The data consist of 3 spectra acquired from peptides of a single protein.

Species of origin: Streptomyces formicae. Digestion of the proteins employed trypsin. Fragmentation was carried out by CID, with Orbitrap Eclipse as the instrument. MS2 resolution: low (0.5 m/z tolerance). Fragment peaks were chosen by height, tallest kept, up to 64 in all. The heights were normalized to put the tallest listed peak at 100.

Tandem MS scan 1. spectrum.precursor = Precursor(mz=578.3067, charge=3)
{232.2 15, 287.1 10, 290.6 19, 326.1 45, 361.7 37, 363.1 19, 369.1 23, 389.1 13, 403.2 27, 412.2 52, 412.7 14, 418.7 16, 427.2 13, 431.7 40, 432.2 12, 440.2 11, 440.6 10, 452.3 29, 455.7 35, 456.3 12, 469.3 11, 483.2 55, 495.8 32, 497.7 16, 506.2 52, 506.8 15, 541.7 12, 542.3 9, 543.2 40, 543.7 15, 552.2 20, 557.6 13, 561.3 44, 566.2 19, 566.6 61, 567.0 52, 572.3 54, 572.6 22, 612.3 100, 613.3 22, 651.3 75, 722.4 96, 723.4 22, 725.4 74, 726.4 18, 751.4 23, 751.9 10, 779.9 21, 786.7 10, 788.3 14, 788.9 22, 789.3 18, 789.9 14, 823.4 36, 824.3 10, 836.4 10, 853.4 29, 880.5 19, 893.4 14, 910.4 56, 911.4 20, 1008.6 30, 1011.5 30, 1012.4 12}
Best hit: (tmtpro)-FQAATGQLENHGR (very strong)
Interpreted peaks:
{232.2 15 <y2+>, 287.1 10 <?>, 290.6 19 <?>, 326.1 45 <?>, 361.7 37 <y10+++ or b4++>, 363.1 19 <y6++>, 369.1 23 <y3+>, 389.1 13 <?>, 403.2 27 <?>, 412.2 52 <?>, 412.7 14 <?>, 418.7 16 <?>, 427.2 13 <y7++>, 431.7 40 <b6-H2O++>, 432.2 12 <?>, 440.2 11 <?>, 440.6 10 <?>, 452.3 29 <b1+>, 455.7 35 <y8++>, 456.3 12 <?>, 469.3 11 <?>, 483.2 55 <y4+>, 495.8 32 <b7-H2O++>, 497.7 16 <?>, 506.2 52 <y9++>, 506.8 15 <?>, 541.7 12 <y10++>, 542.3 9 <?>, 543.2 40 <?>, 543.7 15 <?>, 552.2 20 <?>, 557.6 13 <?>, 561.3 44 <b8++>, 566.2 19 <?>, 566.6 61 <?>, 567.0 52 <?>, 572.3 54 <precursor-H2O+++>, 572.6 22 <?>, 612.3 100 <y5+>, 613.3 22 <y5+ isotope>, 651.3 75 <b3+>, 722.4 96 <b4+>, 723.4 22 <b4+ isotope>, 725.4 74 <y6+>, 726.4 18 <y6+ isotope>, 751.4 23 <b11++>, 751.9 10 <?>, 779.9 21 <b12++>, 786.7 10 <?>, 788.3 14 <?>, 788.9 22 <?>, 789.3 18 <?>, 789.9 14 <?>, 823.4 36 <b5+>, 824.3 10 <b5+ isotope>, 836.4 10 <y7-NH3+>, 853.4 29 <y7+>, 880.5 19 <b6+>, 893.4 14 <?>, 910.4 56 <y8+>, 911.4 20 <y8+ isotope>, 1008.6 30 <b7+>, 1011.5 30 <y9+>, 1012.4 12 <y9+ isotope>}

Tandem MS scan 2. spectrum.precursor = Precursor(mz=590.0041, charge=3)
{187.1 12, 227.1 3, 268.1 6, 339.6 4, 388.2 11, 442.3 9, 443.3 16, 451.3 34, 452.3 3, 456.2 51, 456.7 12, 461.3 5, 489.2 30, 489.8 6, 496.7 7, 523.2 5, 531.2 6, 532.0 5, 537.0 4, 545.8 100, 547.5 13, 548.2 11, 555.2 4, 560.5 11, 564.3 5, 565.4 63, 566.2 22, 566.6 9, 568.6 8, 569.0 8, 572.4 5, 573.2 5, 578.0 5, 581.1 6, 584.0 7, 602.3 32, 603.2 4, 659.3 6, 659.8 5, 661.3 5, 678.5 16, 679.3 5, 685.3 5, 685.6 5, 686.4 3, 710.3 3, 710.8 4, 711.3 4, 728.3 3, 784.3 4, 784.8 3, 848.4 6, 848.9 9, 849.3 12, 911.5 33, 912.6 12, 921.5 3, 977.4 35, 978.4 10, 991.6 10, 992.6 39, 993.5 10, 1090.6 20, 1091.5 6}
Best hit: (tmtpro)-ELGDEELLNK(tmtpro) (very strong)
Interpreted peaks:
{187.1 12 <?>, 227.1 3 <?>, 268.1 6 <?>, 339.6 4 <?>, 388.2 11 <?>, 442.3 9 <?>, 443.3 16 <?>, 451.3 34 <y1+>, 452.3 3 <y1+ isotope>, 456.2 51 <?>, 456.7 12 <?>, 461.3 5 <?>, 489.2 30 <b6++>, 489.8 6 <?>, 496.7 7 <?>, 523.2 5 <?>, 531.2 6 <?>, 532.0 5 <?>, 537.0 4 <?>, 545.8 100 <b7++>, 547.5 13 <b2+ or y2-H2O+>, 548.2 11 <?>, 555.2 4 <?>, 560.5 11 <?>, 564.3 5 <?>, 565.4 63 <y2+>, 566.2 22 <?>, 566.6 9 <?>, 568.6 8 <?>, 569.0 8 <?>, 572.4 5 <?>, 573.2 5 <?>, 578.0 5 <?>, 581.1 6 <?>, 584.0 7 <?>, 602.3 32 <b8++>, 603.2 4 <?>, 659.3 6 <?>, 659.8 5 <?>, 661.3 5 <?>, 678.5 16 <y3+>, 679.3 5 <?>, 685.3 5 <?>, 685.6 5 <?>, 686.4 3 <?>, 710.3 3 <?>, 710.8 4 <?>, 711.3 4 <?>, 728.3 3 <?>, 784.3 4 <?>, 784.8 3 <?>, 848.4 6 <b5+>, 848.9 9 <?>, 849.3 12 <?>, 911.5 33 <?>, 912.6 12 <?>, 921.5 3 <?>, 977.4 35 <b6+>, 978.4 10 <b6+ isotope>, 991.6 10 <?>, 992.6 39 <?>, 993.5 10 <?>, 1090.6 20 <b7+>, 1091.5 6 <b7+ isotope>}

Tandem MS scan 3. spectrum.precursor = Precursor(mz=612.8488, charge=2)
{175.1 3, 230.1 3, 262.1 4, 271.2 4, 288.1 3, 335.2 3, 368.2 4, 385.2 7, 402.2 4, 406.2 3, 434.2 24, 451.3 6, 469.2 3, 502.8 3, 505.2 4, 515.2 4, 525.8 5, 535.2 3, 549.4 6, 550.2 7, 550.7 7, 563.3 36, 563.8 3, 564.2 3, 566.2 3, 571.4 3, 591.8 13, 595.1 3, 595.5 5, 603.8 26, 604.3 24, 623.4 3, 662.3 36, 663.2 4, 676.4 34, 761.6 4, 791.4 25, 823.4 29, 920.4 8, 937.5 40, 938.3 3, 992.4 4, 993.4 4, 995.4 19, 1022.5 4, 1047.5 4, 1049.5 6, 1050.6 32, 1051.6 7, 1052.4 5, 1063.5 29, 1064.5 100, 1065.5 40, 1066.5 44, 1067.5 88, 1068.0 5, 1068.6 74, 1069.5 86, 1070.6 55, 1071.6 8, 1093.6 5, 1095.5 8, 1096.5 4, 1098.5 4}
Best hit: (tmtpro)-EELFNLR (very strong)
Interpreted peaks:
{175.1 3 <y1+>, 230.1 3 <?>, 262.1 4 <?>, 271.2 4 <y2-NH3+>, 288.1 3 <y2+>, 335.2 3 <?>, 368.2 4 <?>, 385.2 7 <y3-NH3+>, 402.2 4 <y3+>, 406.2 3 <a1+>, 434.2 24 <b1+>, 451.3 6 <?>, 469.2 3 <?>, 502.8 3 <?>, 505.2 4 <?>, 515.2 4 <?>, 525.8 5 <?>, 535.2 3 <a2+>, 549.4 6 <y4+>, 550.2 7 <?>, 550.7 7 <?>, 563.3 36 <b2+>, 563.8 3 <?>, 564.2 3 <?>, 566.2 3 <?>, 571.4 3 <?>, 591.8 13 <?>, 595.1 3 <?>, 595.5 5 <?>, 603.8 26 <precursor-H2O++>, 604.3 24 <?>, 623.4 3 <?>, 662.3 36 <y5+>, 663.2 4 <y5+ isotope>, 676.4 34 <b3+>, 761.6 4 <?>, 791.4 25 <y6+>, 823.4 29 <b4+>, 920.4 8 <b5-NH3+>, 937.5 40 <b5+>, 938.3 3 <b5+ isotope>, 992.4 4 <?>, 993.4 4 <?>, 995.4 19 <?>, 1022.5 4 <?>, 1047.5 4 <?>, 1049.5 6 <?>, 1050.6 32 <b6+>, 1051.6 7 <b6+ isotope>, 1052.4 5 <?>, 1063.5 29 <?>, 1064.5 100 <?>, 1065.5 40 <?>, 1066.5 44 <?>, 1067.5 88 <?>, 1068.0 5 <?>, 1068.6 74 <?>, 1069.5 86 <?>, 1070.6 55 <?>, 1071.6 8 <?>, 1093.6 5 <?>, 1095.5 8 <?>, 1096.5 4 <?>, 1098.5 4 <?>}

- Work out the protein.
  Large ribosomal subunit protein uL29 (rpmC, A0A291QDN4).

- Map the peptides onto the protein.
  ELGDEELLNK (12-21), EELFNLR (27-33), FQAATGQLENHGR (34-46).

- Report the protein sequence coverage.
  Of the 74 residues in the protein, the peptides cover 30, or 41%.